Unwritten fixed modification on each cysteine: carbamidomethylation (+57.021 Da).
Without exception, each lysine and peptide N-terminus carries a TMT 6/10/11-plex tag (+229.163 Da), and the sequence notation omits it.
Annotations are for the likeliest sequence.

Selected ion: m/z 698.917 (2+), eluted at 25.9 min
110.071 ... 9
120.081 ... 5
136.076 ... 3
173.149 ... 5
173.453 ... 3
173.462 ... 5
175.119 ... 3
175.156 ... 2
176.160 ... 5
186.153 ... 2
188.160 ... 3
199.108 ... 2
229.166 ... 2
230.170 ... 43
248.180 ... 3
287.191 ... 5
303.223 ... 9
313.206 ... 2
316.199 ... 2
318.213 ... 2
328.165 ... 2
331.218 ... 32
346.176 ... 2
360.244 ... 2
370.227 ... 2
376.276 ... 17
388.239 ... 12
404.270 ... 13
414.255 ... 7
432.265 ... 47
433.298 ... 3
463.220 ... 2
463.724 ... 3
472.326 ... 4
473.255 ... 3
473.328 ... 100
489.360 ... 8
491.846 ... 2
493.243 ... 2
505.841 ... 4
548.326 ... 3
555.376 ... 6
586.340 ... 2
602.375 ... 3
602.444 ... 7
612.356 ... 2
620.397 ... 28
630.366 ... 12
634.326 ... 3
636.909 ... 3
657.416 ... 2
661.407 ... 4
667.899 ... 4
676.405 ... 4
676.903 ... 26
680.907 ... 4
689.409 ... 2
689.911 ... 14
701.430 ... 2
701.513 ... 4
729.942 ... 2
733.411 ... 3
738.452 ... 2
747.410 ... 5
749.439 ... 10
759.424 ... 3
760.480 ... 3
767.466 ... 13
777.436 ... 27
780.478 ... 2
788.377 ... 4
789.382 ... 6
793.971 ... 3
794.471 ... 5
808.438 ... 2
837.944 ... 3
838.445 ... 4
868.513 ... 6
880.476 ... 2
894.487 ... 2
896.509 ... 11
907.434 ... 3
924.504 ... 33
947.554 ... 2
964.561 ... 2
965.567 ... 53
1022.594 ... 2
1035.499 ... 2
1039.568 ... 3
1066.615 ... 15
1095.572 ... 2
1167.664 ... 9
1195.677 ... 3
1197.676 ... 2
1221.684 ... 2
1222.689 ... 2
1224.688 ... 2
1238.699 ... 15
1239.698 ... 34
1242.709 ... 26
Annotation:
ion	m/z
Imm-F	120.081
int TP	199.108
intact tag	230.170
a1	303.223
int PTF-H2O	328.165
b1	331.218
int PTF	346.176
y1	376.276
a2	404.270
b2-H2O	414.255
b2	432.265
y2	473.328
int PTFF	493.243
a4	602.375
b4-H2O	612.356
y3	620.397
b4	630.366
prec-H2O++	689.911
a5	749.439
b5-H2O	759.424
y4	767.466
b5	777.436
y5	868.513
a6	896.509
b6	924.504
y6-H2O	947.554
y6	965.567
y7	1066.615
Possible identities: {"TTPTFFPK": "99%"}
Modified residues: only the fixed ones
Calculated monoisotopic mass: 1395.8168 Da
Backbone bonds with an ion: 7 of 7
Observed mass: 1395.819 Da
Order taken from the database: none
Further peaks fit a co-eluting peptide: TSESLCQNNMVILK (3+), giving y2 489.360, y3 602.444, b4 634.326, y4 701.513, b5 747.410, b6 907.434, b7 1035.499

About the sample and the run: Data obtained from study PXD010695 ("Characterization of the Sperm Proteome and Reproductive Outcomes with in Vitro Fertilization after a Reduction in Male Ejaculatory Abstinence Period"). Taxonomy: Homo sapiens. Proteolysis: trypsin. Which instrument and fragmentation? Orbitrap Fusion and HCD.